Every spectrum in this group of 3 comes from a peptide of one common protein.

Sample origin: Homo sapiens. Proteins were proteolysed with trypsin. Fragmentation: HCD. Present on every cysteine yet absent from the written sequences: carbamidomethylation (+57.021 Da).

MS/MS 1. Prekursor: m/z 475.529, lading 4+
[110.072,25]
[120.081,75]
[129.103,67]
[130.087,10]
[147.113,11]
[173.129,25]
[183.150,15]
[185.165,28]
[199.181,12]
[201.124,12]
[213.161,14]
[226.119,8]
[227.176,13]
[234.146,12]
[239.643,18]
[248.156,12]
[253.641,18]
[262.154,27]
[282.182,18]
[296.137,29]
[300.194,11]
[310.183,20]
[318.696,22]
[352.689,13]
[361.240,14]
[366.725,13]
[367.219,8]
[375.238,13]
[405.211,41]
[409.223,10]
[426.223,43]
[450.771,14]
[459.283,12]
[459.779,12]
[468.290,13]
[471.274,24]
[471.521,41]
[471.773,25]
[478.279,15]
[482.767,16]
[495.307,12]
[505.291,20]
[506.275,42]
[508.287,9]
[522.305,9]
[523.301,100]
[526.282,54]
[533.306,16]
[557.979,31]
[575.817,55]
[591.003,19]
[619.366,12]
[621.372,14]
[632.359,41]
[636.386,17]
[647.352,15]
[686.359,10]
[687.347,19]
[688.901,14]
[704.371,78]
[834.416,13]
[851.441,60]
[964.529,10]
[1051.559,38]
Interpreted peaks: 147.113 is y1 +K; 234.146 is y2 +S; 405.211 is y4 +GN; 533.306 is y5 +K; 647.352 is y6 +N; 704.371 is y7 +G; 352.689 is y7^2; 851.441 is y8 +F; 426.223 is y8^2; 964.529 is y9 +L; 482.767 is y9^2; 1051.559 is y10 +S; 526.282 is y10^2; 575.817 is y11^2 +V; 632.359 is y12^2 +L; 688.901 is y13^2 +I; 505.291 is y14^3 +H; 557.979 is y16^3 +TG; 591.003 is y17^3 +V; 523.301 is b5; 262.154 is b5^2; 636.386 is b6 +I; 318.696 is b6^2; 375.238 is b7^2 +L; 468.290 is b9^2 +VS; 129.103 is y1-H2O; 130.087 is y1-NH3; 686.359 is y7-H2O; 687.347 is y7-NH3; 834.416 is y8-NH3; 506.275 is b5-NH3; 253.641 is b5-NH3^2; 310.183 is b6-NH3^2; 366.725 is b7-NH3^2; 459.283 is b9-H2O^2; 459.779 is b9-NH3^2; 495.307 is a5; 471.274 is precursor-NH3^4; 173.129 is internal VT-CO; 185.165 is internal LV-CO; 199.181 is internal IL-CO; 201.124 is internal VT; 213.161 is internal LV; 227.176 is internal IL; 282.182 is internal LVS-H2O; 296.137 is internal TGH; 300.194 is internal LVS; 409.223 is internal TGHI; 110.072 is imm. H; 120.081 is imm. F; 471.521 is precursor-NH3^4+i; 471.773 is precursor-NH3^4+2i
Peptide call: KVTGHILVSLFGNKGNSK (99%)

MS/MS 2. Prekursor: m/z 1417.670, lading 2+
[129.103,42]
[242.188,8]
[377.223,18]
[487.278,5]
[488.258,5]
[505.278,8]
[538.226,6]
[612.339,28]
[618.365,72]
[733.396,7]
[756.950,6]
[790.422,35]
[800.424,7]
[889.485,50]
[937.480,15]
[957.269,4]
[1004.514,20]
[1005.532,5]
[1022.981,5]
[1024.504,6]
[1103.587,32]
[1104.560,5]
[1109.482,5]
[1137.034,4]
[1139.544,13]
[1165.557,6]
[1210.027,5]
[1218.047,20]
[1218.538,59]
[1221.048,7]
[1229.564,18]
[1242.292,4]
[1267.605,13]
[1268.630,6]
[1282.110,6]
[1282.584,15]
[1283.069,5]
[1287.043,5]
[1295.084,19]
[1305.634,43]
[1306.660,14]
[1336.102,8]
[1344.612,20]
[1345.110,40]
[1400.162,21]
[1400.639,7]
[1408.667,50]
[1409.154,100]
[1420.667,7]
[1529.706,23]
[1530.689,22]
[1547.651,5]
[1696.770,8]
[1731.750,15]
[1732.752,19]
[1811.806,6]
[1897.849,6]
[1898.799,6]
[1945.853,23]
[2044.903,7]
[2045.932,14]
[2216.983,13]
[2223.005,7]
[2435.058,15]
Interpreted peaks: 377.223 is y3 +MVK; 505.278 is y4 +Q; 618.365 is y5 +L; 733.396 is y6 +D; 790.422 is y7 +G; 889.485 is y8 +V; 1004.514 is y9 +D; 1103.587 is y10 +V; 1305.634 is y12 +SD; 1420.667 is y13 +D; 1696.770 is y15 +EF; 1897.849 is y17 +SN; 2223.005 is y20 +STH; 2435.058 is y22 +PD; 1218.047 is y22^2; 1282.110 is y23^2 +K; 612.339 is b6; 800.424 is b8 +ST; 937.480 is b9 +H; 1024.504 is b10 +S; 1267.605 is b12 +NE; 1529.706 is b14 +FD; 1731.750 is b16 +SD; 1945.853 is b18 +VD; 2044.903 is b19 +V; 1022.981 is b19^2; 2216.983 is b21 +GD; 1229.564 is b23^2 +LQ; 1295.084 is b24^2 +M; 1344.612 is b25^2 +V; 129.103 is y1-H2O; 488.258 is y4-NH3; 1221.048 is b23-NH3^2; 1336.102 is b25-NH3^2; 1408.667 is precursor-H2O^2; 1409.154 is precursor-NH3^2; 242.188 is internal LK; 538.226 is internal PDSTH; 1345.110 is b25^2+i; 1732.752 is b16+i
Peptide call: GTLKPDSTHSNEFDSDVDVGDLQMVK (99%)

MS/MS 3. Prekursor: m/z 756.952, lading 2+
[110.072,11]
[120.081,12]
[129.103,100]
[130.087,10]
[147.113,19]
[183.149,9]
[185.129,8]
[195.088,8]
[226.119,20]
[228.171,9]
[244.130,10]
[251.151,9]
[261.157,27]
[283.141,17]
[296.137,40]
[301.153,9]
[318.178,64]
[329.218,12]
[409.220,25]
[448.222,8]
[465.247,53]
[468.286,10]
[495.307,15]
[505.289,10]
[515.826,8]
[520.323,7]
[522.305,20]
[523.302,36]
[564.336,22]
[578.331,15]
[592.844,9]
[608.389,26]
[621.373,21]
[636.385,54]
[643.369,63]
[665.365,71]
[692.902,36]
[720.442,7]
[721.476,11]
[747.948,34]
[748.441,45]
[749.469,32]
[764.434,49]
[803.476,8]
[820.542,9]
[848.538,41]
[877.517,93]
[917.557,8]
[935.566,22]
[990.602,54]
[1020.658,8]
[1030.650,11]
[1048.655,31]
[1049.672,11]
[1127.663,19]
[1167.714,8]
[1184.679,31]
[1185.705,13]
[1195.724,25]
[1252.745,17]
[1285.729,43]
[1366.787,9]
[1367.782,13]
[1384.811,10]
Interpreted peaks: 147.113 is y1 +K; 261.157 is y2 +N; 318.178 is y3 +G; 465.247 is y4 +F; 578.331 is y5 +L; 665.365 is y6 +S; 764.434 is y7 +V; 877.517 is y8 +L; 990.602 is y9 +I; 1127.663 is y10 +H; 564.336 is y10^2; 1184.679 is y11 +G; 592.844 is y11^2; 1285.729 is y12 +T; 643.369 is y12^2; 1384.811 is y13 +V; 692.902 is y13^2; 228.171 is b2 +KV; 329.218 is b3 +T; 523.302 is b5 +GH; 636.385 is b6 +I; 749.469 is b7 +L; 848.538 is b8 +V; 935.566 is b9 +S; 468.286 is b9^2; 1048.655 is b10 +L; 1195.724 is b11 +F; 1252.745 is b12 +G; 1366.787 is b13 +N; 129.103 is y1-H2O; 130.087 is y1-NH3; 244.130 is y2-NH3; 301.153 is y3-NH3; 448.222 is y4-NH3; 1367.782 is y13-NH3; 505.289 is b5-H2O; 917.557 is b9-H2O; 1030.650 is b10-H2O; 515.826 is b10-H2O^2; 495.307 is a5; 608.389 is a6; 721.476 is a7; 820.542 is a8; 1020.658 is a10; 747.948 is precursor-H2O^2; 748.441 is precursor-NH3^2; 195.088 is internal GH; 251.151 is internal HI; 296.137 is internal TGH; 409.220 is internal TGHI; 110.072 is imm. H; 120.081 is imm. F
Peptide call: KVTGHILVSLFGNK (99%)

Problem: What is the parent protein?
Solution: Pancreatic triacylglycerol lipase (PNLIP, P16233).

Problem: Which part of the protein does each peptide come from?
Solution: KVTGHILVSLFGNK (367-380), KVTGHILVSLFGNKGNSK (367-384), GTLKPDSTHSNEFDSDVDVGDLQMVK (391-416).

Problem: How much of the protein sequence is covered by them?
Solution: Covered residues: 44/465 (9%).